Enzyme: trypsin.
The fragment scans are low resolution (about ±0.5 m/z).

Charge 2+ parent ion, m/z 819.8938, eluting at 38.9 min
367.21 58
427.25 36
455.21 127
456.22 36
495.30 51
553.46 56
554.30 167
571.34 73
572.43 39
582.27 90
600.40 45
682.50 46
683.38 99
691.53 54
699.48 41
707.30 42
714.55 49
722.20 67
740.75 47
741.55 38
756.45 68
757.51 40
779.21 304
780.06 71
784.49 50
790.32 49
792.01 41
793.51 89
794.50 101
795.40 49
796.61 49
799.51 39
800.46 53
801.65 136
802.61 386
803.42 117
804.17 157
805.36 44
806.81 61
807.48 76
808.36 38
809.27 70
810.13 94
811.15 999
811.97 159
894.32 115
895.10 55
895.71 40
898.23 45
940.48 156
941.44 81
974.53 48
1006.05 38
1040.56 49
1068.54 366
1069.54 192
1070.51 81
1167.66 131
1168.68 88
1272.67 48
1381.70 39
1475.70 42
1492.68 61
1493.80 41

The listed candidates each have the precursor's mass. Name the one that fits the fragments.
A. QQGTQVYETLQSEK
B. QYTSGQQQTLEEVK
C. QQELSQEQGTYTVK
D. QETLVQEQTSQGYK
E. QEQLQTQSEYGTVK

Pick D, QETLVQEQTSQGYK.

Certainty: high
Assignments: 367.21 = y3; 495.30 = y4; 582.27 = y5; 683.38 = y6; 940.48 = y8; 1068.54 = y9; 1167.66 = y10; 1381.70 = y12; 691.53 = y12(2+); 571.34 = b5; 699.48 = b6; 1272.67 = b11; 1492.68 = b13; 793.51 = y7-H2O; 794.50 = y7-NH3; 455.21 = b4-NH3; 553.46 = b5-H2O; 554.30 = b5-NH3; 1040.56 = b9-NH3; 1475.70 = b13-NH3; 800.46 = a7; 811.15 = p-H2O(2+); 456.22 = b4-NH3+i; 795.40 = y7-NH3+i; 941.44 = y8+i; 1069.54 = y9+i; 1168.68 = y10+i